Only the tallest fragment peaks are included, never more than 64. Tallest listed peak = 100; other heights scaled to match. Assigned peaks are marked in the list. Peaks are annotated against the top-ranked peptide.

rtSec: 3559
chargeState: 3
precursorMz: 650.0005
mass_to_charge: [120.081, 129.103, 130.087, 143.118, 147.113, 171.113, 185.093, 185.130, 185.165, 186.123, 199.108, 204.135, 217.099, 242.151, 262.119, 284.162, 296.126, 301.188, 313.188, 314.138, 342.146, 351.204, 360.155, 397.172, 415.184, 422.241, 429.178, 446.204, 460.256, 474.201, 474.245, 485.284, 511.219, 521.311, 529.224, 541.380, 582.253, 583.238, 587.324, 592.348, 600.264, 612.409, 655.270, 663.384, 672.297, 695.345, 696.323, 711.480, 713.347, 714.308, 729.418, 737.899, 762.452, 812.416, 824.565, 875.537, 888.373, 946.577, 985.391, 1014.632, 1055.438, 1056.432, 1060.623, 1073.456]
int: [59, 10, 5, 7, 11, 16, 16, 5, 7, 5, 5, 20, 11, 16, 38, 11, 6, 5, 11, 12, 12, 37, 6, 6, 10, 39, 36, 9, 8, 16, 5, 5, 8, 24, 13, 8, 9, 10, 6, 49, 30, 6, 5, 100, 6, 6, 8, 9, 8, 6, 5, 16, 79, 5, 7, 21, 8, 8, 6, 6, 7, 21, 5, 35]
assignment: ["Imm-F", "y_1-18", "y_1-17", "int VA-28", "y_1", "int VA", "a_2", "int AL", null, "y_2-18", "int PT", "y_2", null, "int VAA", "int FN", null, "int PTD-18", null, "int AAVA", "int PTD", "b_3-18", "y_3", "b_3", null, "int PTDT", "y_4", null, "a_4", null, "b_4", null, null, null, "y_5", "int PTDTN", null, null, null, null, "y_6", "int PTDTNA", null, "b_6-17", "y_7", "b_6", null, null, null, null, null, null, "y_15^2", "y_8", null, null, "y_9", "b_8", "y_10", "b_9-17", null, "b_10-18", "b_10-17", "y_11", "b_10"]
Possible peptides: {"[-17.0265]-QTFNPTDTNALVAAVAFGK": "confident"}
Mods: cyclisation to pyroglutamate on the N-terminus | Formula: C88H134N22O28 | Calculated monoisotopic mass: 1946.9738 Da | Precursor error: +3.0 ppm | Neutral mass: 1946.980 Da | Order taken from the database: Q1-F3, P5-T6, D7-T8

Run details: Species: Homo sapiens. enzyme=trypsin. The fragments were produced by HCD.